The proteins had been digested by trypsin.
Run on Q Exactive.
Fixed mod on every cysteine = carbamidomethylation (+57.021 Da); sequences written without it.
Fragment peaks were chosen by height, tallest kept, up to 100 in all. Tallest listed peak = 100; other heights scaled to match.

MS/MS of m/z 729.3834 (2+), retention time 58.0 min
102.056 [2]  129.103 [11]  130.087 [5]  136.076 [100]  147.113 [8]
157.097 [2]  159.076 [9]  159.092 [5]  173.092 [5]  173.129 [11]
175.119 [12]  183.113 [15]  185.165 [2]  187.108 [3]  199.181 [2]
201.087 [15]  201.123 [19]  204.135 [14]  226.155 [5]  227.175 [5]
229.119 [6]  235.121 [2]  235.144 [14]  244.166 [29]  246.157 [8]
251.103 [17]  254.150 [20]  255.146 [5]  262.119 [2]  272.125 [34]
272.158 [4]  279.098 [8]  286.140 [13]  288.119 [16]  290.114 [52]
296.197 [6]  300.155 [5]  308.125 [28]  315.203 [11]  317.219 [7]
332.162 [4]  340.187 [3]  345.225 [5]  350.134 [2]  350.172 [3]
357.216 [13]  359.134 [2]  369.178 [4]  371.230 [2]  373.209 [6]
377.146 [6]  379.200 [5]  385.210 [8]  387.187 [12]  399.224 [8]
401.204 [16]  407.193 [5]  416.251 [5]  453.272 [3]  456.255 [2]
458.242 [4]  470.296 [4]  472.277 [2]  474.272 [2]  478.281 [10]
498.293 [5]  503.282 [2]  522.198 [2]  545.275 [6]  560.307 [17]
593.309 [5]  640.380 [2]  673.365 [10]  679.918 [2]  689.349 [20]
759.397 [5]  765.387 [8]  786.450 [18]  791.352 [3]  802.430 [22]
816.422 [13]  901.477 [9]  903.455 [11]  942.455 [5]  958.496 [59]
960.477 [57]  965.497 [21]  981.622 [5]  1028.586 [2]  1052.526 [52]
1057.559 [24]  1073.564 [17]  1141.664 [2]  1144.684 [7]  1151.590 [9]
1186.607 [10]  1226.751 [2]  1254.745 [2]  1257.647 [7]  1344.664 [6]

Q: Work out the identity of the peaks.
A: 175.119 y1 +R; 246.157 y2 +A; 345.225 y3 +V; 474.272 y4 +E; 673.365 y6 +QA; 786.450 y7 +L; 901.477 y8 +D; 958.496 y9 +G; 1057.559 y10 +V; 1186.607 y11 +E; 1257.647 y12 +A; 201.123 b2 +IS; 272.158 b3 +A; 401.204 b4 +E; 456.255 y4-H2O; 183.113 b2-H2O; 254.150 b3-H2O; 173.129 a2; 244.166 a3; 373.209 a4; 272.125 internal VGD; 286.140 internal EVG; 288.119 internal SAE; 300.155 internal AEV; 385.210 internal VGDL; 387.187 internal SAEV; 102.056 imm. E

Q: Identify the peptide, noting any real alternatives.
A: ISAEVGDLQAEVAR (confident)
Probable second peptide in the scan: DYAENVTADFGVR [z=2] - 279.098 b2; 350.134 b3; 478.281 y4; 593.309 y5; 765.387 y7